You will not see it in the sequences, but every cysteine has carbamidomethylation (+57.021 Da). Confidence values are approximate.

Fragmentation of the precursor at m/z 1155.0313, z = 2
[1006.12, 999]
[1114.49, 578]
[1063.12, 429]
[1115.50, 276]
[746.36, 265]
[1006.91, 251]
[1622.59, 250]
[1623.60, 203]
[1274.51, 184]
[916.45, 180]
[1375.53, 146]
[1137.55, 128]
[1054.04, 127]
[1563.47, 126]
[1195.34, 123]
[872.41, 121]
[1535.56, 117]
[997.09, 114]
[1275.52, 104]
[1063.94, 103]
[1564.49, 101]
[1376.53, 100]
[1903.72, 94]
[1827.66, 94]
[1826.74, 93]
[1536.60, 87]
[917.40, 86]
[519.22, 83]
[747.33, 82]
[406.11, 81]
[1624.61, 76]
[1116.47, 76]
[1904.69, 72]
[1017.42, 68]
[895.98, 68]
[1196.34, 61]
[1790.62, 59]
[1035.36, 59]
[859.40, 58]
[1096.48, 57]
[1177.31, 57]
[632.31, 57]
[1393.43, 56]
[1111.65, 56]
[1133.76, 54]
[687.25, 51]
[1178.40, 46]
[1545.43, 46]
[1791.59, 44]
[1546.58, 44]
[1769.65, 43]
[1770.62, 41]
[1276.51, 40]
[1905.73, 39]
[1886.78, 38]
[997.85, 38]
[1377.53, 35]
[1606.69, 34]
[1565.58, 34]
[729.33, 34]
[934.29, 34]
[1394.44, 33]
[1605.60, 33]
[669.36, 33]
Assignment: SPNPSGFSCTCPTGINLLSDGK
Estimated confidence: 99%
Molecular formula: C96H153N27O35S2; Monoisotopic mass: 2308.0464 Da; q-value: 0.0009; Neutral mass: 2308.048 Da
Fragment annotation: y4 = 406.11, y5 = 519.22, y6 = 632.31, y7 = 746.36, y8 = 859.40, y9 = 916.45, y10 = 1017.42, y11 = 1114.49, y12 = 1274.51, y13 = 1375.53, y14 = 1535.56, y15 = 1622.59, y16 = 1769.65, y17 = 1826.74, y19^2+ = 1006.12, y20^2+ = 1063.12, y21^2+ = 1111.65, b7 = 687.25, b9 = 934.29, b10 = 1035.36, b11 = 1195.34, b13 = 1393.43, b15 = 1563.47, b17 = 1790.62, b18 = 1903.72, y7-NH3 = 729.33, y11-H2O = 1096.48, y15-NH3 = 1605.60, y19-H2O^2+ = 997.09, y20-H2O^2+ = 1054.04, b11-H2O = 1177.31, b15-H2O = 1545.43, b18-NH3 = 1886.78, y7 13C = 747.33, y9 13C = 917.40, y11 13C = 1115.50, b11 13C = 1196.34, y12 13C = 1275.52, y13 13C = 1376.53, b13 13C = 1394.44, y14 13C = 1536.60, b15 13C = 1564.49, y15-NH3 13C = 1606.69, y15 13C = 1623.60, y16 13C = 1770.62, b17 13C = 1791.59, y17 13C = 1827.66, b18 13C = 1904.69

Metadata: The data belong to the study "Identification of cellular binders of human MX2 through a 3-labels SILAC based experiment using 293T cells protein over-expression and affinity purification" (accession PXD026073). In terms of species, the sample is from Homo sapiens. Sample details: strain: 293T; material: cell lysate; extract: streptavidin affinity purification. The protease here was trypsin. What were the spectra measured on? LTQ Orbitrap Velos. MS2 resolution: low (0.5 m/z tolerance).